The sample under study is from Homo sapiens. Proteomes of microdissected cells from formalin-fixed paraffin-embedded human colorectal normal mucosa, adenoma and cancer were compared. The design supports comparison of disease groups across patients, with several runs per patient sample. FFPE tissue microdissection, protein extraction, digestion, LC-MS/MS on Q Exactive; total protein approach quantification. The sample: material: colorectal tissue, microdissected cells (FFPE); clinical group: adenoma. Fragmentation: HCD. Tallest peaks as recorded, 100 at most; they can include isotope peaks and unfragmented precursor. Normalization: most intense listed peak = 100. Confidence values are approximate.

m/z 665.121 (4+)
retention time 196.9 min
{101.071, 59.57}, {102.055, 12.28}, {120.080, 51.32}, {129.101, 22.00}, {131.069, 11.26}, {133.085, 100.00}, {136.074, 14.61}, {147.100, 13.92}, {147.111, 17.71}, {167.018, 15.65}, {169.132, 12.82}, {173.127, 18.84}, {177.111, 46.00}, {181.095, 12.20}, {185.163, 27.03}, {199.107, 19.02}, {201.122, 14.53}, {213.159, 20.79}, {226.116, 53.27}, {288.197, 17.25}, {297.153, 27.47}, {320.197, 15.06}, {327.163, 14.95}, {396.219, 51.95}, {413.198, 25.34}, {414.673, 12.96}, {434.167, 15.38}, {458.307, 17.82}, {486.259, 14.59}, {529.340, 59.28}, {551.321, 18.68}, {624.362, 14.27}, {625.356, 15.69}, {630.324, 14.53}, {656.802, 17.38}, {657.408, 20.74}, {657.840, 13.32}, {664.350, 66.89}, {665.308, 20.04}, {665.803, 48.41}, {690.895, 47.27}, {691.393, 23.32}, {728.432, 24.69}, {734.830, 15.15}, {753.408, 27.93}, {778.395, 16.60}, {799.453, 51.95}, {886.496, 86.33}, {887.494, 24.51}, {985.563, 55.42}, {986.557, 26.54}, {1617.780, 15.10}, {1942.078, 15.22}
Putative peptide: VLQPSVEPTQPTPQAVVSAAQAGLLR
Estimated confidence: highly likely, 90%
Modifications: none
Share of listed intensity explained: 44%
Backbone bonds with an ion: 11 of 25
Source protein: Secretory carrier-associated membrane protein 2 (SCAMP2, O15127)
Location: 62-87
Protein's organism: Homo sapiens
Residues whose order the peaks leave open: V1-L2, Q3-V6, P8-T12, P13-V16, S18-A19, G23-L24, L25-R26
Labelled peaks: 101.071 immonium Q, 102.055 immonium E, 185.163 a2, 213.159 b2, 288.197 y2, 297.153 int. PQA, 327.163 int. PTQ, 396.219 int. PQAV, 413.198 int. PSVE, 458.307 y4, 529.340 y5, 624.362 b6, 657.408 y6, 690.895 y14++, 691.393 y14++ 13C, 728.432 y7, 753.408 b7, 886.496 y9, 887.494 y9 13C, 985.563 y10